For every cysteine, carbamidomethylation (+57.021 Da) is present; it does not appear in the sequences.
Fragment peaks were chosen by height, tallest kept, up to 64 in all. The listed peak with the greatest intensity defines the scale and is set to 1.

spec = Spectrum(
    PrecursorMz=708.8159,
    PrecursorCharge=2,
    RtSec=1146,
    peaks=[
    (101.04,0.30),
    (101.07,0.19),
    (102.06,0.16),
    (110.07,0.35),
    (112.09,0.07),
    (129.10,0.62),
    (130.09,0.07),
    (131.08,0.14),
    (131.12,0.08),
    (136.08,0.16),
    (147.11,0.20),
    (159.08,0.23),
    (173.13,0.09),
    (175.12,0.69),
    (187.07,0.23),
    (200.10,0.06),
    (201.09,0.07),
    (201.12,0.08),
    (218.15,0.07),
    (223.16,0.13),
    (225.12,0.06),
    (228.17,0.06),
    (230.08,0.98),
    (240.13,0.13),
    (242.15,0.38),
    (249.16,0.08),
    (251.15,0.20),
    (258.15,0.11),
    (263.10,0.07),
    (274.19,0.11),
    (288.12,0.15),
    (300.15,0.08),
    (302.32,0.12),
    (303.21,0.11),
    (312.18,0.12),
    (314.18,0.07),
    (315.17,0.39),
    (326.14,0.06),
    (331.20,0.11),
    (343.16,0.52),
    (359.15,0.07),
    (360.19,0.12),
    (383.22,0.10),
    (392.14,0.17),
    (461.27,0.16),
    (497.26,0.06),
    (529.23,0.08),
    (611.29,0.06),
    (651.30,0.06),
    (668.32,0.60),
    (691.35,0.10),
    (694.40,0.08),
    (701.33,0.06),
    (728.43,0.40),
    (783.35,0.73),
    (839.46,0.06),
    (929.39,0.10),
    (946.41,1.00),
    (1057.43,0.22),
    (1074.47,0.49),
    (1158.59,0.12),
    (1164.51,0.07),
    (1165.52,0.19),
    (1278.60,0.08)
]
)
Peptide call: (carb)-GELQYDGNNAHR (0.85)
Molecular formula: C57H85N21O22
Precursor mass error: -0.4 ppm
Intensity explained: 58%
Protein match: LSU ribosomal protein L10AE (QR46_4208, A0A132NP80)
Species: Giardia duodenalis
Order taken from the database: none
Ion assignments: y8 = 946.41; b2 = 230.08; y7 = 783.35; y1 = 175.12; y6 = 668.32; b3 = 343.16; y9 = 1074.47; a3 = 315.17; internal LQ = 242.15; Imm-H = 110.07; b1 = 101.04; Imm-Q = 101.07; Imm-E = 102.06; Imm-Y = 136.08; y2 = 312.18; y3 = 383.22; y8-17 = 929.39; y9-17(2+) = 529.23; Imm-R-17 = 112.09; y6-17 = 651.30; y5 = 611.29; y4 = 497.26

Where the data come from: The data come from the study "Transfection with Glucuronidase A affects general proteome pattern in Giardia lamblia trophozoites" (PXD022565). Sample source (organism): Giardia duodenalis assemblage B. Sample conditions: strain: WBC6; material: trophozoites; genotype: wild type (untransfected); medium: modified TYI-S-33. The sample was digested using trypsin. Spectra were recorded on Q Exactive HF using HCD fragmentation.